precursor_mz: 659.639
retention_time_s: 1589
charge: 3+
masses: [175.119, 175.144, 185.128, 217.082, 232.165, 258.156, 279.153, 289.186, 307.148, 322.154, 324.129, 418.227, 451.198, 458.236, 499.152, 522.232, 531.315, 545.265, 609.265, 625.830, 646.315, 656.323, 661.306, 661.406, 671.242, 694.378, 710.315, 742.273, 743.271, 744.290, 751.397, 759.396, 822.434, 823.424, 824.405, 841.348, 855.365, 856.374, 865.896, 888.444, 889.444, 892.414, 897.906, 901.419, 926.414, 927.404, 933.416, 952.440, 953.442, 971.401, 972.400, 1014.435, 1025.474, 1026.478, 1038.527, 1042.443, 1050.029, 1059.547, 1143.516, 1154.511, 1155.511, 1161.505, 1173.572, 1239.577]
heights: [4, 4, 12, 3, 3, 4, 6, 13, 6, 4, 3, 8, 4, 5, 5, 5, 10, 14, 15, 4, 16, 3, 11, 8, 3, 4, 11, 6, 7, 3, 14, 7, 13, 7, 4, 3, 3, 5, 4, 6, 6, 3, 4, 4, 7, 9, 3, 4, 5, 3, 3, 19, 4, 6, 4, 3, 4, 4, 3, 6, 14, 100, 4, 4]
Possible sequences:
1) IASEMAHDAVELTSAEM(ox)R - 0.99
Modifications: oxidation on M17
Molecular formula: C80H133N23O31S2
Protein: A-kinase anchor protein 4 (AKAP4, A0A8U0MUB6)
Residues the ladder does not order: I1-A2, S3-D8
Peaks accounted for: 175.12 is y1; 185.13 is b2; 258.16 is y2-CH4SO; 322.15 is y2; 451.20 is y3; 458.24 is y4-CH4SO; 522.23 is y4; 545.27 is y5-CH4SO; 609.27 is y5; 646.32 is y6-CH4SO; 710.32 is y6; 759.40 is y7-CH4SO; 855.37 is b8; 888.44 is y8-CH4SO; 889.44 is y8-CH4SO 13C; 926.41 is b9; 952.44 is y8; 1025.47 is b10; 1154.51 is b11; 1173.57 is y11-CH4SO

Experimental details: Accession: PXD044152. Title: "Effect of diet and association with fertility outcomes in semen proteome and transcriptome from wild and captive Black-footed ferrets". The biological material was derived from Mustela nigripes. Sample details: material: semen (pooled by diet group); method: C18 nanoLC 60 min, Orbitrap Exploris 480, data-dependent acquisition. Cleaved with trypsin.